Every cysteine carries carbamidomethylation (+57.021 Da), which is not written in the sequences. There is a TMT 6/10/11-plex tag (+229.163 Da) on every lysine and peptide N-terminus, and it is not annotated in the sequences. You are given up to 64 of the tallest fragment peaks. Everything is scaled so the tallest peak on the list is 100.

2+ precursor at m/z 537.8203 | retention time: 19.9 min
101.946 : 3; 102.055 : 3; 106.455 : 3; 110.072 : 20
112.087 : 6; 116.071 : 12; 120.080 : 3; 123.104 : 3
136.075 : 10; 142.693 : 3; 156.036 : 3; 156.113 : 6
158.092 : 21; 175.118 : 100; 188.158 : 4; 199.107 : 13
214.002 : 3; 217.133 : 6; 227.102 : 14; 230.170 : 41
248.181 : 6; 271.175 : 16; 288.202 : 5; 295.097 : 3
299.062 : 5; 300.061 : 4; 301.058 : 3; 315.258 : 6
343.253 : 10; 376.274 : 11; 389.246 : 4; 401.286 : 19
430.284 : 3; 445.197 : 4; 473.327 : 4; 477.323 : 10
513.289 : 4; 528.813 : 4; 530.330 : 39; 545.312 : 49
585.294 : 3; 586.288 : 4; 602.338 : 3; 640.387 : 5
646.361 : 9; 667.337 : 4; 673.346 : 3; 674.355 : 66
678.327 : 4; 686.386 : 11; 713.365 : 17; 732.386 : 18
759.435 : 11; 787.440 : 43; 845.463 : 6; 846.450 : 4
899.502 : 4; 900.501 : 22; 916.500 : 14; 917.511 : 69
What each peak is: y1 +R = 175.12; y2 +L = 288.20; y3 +I = 401.29; y4 +E = 530.33; y6 +SD = 732.39; b1 +L = 343.25; b2 +S = 430.28; b3 +D = 545.31; b4 +E = 674.36; b5 +I = 787.44; y1-17 = 158.09; y2-17 = 271.18; a1 = 315.26; a4 = 646.36; p-18^2 = 528.81; immonium E = 102.06; immonium R-17 = 112.09; whole tag = 230.17
Proposed sequence: LSDEILR
Match confidence: very strong, 99%
Also possible: none in contention
Mods: only the fixed ones
Elemental formula: C44[13C]4H84N11[15N]O15
Order not shown by the fragments: none

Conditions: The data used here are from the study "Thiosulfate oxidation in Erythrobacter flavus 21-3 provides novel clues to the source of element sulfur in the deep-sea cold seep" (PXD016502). Organism(s): Qipengyuania flava. The study asks how the cold-seep bacterium Erythrobacter flavus 21-3, which lacks the Sox complex, oxidises thiosulfate and makes zero-valent sulfur. TMT proteomics compared cells grown in 2216E medium with or without 40 mM thiosulfate, harvested at 18 h and 36 h, in three biological replicates. Candidate genes were then tested with knockout mutants. Cells lysed in 8 M urea with sonication, reduced, alkylated and digested with trypsin; TMT labelled; high-pH reversed-phase fractionation into 18 fractions; nanoLC-MS/MS on a Q Exactive Plus with an EASY-nLC 1000. Recorded for this sample: strain: 21-3; genome: CP032228; material: cells; genotype: wild type; medium: 2216E marine broth in artificial seawater. Enzyme: trypsin. MS instrument: Q Exactive Plus | fragmentation: HCD.